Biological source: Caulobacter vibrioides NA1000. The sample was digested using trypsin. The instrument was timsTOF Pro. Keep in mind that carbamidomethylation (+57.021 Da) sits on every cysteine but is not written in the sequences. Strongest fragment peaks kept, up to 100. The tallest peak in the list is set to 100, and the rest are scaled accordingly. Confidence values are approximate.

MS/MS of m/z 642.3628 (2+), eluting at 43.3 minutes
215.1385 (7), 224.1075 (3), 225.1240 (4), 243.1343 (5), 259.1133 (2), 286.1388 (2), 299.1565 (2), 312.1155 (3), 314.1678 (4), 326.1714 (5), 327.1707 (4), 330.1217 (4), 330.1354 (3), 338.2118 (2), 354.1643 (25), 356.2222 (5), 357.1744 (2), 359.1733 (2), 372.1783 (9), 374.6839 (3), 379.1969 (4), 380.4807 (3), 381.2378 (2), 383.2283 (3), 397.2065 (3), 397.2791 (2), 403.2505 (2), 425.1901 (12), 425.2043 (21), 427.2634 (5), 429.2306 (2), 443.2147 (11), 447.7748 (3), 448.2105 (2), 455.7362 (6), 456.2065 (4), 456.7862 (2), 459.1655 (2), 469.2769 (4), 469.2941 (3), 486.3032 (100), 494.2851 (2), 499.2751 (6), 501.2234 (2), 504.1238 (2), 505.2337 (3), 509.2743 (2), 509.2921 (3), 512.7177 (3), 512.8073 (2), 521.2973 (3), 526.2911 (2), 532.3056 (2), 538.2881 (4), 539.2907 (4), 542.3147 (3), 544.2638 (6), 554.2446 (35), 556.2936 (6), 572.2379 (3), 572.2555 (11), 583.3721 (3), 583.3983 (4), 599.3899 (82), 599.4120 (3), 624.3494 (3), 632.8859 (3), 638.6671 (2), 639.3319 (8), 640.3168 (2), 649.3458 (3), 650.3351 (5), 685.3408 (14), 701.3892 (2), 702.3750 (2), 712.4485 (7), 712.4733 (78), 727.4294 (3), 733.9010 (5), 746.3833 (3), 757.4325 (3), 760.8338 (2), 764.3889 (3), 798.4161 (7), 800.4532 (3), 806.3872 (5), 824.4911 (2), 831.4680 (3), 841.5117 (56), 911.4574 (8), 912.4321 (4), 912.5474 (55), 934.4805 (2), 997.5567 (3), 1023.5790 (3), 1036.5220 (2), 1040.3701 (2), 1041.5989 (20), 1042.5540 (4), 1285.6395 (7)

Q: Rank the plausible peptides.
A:
1. ELEAEILPTLR, 0.99

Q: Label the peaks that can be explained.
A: [(215.14, "a_2+"), (225.12, "b_2-H2O+"), (243.13, "b_2+"), (354.16, "b_3-H2O+"), (372.18, "b_3+"), (425.20, "b_4-H2O+"), (443.21, "b_4+"), (447.77, "y_8-H2O++"), (456.79, "y_8++"), (469.28, "y_4-NH3+"), (486.30, "y_4+"), (521.30, "y_9++"), (544.26, "a_5+"), (554.24, "b_5-H2O+"), (572.26, "b_5+"), (599.39, "y_5+"), (685.34, "b_6+"), (712.47, "y_6+"), (798.42, "b_7+"), (824.49, "y_7-NH3+"), (841.51, "y_7+"), (912.55, "y_8+"), (1023.58, "y_9-H2O+"), (1041.60, "y_9+")]

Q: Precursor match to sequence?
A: The m/z calculates to 642.3639, so the error is -1.7 ppm.

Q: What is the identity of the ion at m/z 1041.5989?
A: The annotation at m/z 1041.5989 is y_9+, which stands for the last 9 residues (EAEILPTLR), charge 1+.

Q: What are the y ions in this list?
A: y4, y5, y6, y7, y8 and y9.

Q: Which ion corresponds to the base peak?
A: mz=486.3032; ion=y_4+; description=the last 4 residues (PTLR), charge 1+